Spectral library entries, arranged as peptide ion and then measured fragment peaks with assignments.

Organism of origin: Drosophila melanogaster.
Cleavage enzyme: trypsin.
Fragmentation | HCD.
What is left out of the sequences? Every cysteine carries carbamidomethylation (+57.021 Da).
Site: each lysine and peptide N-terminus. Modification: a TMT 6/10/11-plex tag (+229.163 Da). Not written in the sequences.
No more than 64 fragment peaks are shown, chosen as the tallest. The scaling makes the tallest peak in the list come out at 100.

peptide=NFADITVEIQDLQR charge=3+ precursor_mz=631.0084
- 101.071;7.9 imm(Q)
- 106.125;4.7
- 106.127;4.5
- 112.087;4.4 imm(R-17)
- 116.071;6.3
- 120.081;8.9 imm(F)
- 120.748;4.8
- 120.752;3.7
- 125.922;3.8
- 138.615;5.4
- 158.092;6.2 y1-17
- 160.760;4.6
- 173.128;13.2 int TV-28
- 175.119;29.4 y1
- 188.668;3.8
- 197.128;9.5 int IT-18
- 198.088;4.4
- 201.123;22.4 int TV
- 213.744;20.0
- 215.139;7.0 int IT
- 222.766;3.7
- 225.123;4.9
- 227.066;4.6
- 227.102;4.5
- 229.118;12.5 int DI
- 230.170;18.7 intact tag
- 242.150;7.2 int IQ
- 244.093;11.2 int QD
- 248.181;11.8
- 269.124;6.1
- 286.151;6.8 y2-17
- 288.203;6.4
- 303.177;5.0 y2
- 312.155;4.9
- 316.218;5.7 a1
- 335.418;4.5
- 340.150;4.8
- 344.213;16.7 b1
- 355.540;4.2
- 357.176;11.1 int IQD
- 376.275;5.0
- 386.298;4.2
- 399.235;6.7 y3-17
- 401.330;4.4
- 416.261;25.8 y3
- 463.286;8.2 a2
- 491.282;23.4 b2
- 506.370;26.5
- 531.287;6.1 y4
- 562.318;16.5 b3
- 579.344;4.4
- 642.320;5.2 y5-17
- 659.346;7.4 y5
- 677.346;100.0 b4
- 772.429;8.7 y6
- 790.430;5.3 b5
- 791.129;4.4
- 856.943;3.6
- 873.466;10.9 b6-18
- 891.478;5.6 b6
- 901.473;9.4 y7
- 1000.540;4.0 y8
- 1423.861;3.6
- 1674.589;4.2
Confidence: firm, 99%

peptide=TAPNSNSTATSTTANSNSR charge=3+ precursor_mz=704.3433
- 101.071;7.3
- 106.123;13.3
- 115.087;6.3
- 120.743;10.7
- 138.610;10.2
- 145.097;6.9
- 153.066;6.9
- 157.061;6.4
- 158.092;7.4 y1-17
- 160.754;9.4
- 171.076;18.8
- 173.092;10.2
- 173.150;8.4
- 175.119;18.5 y1
- 185.092;7.2
- 188.662;9.0
- 200.139;26.3
- 202.083;10.0
- 213.856;6.2
- 213.865;11.0
- 213.876;20.2
- 213.881;10.0
- 230.170;72.2 intact tag
- 230.177;9.8
- 238.594;6.3
- 238.601;6.1
- 264.098;6.6
- 271.104;7.7
- 271.676;7.5
- 303.223;9.7 a1
- 313.207;6.3
- 331.218;23.7 b1
- 359.167;6.6 y3-17
- 374.260;13.0 a2
- 376.275;28.5
- 376.693;7.0
- 384.244;9.1 b2-18
- 396.152;6.2
- 402.255;100.0 b2
- 433.296;7.2
- 463.226;7.8 y4
- 477.324;40.0
- 480.881;7.0
- 576.392;9.4
- 577.271;11.1 y5
- 585.355;9.2 a4
- 613.351;43.9 b4
- 638.566;6.9
- 648.309;11.5 y6
- 682.373;6.2 b5-18
- 686.436;7.1
- 700.383;15.6 b5
- 850.400;7.1 y8
- 937.434;7.8 y9
- 1038.484;7.6 y10
- 1039.480;7.6 y10+i
- 1093.815;6.1
- 1130.777;7.0
- 1485.426;6.4
- 1486.994;6.9
- 1758.593;7.0
- 1858.064;8.1
- 1955.430;6.5
- 2067.883;7.3
Confidence: firm, 99%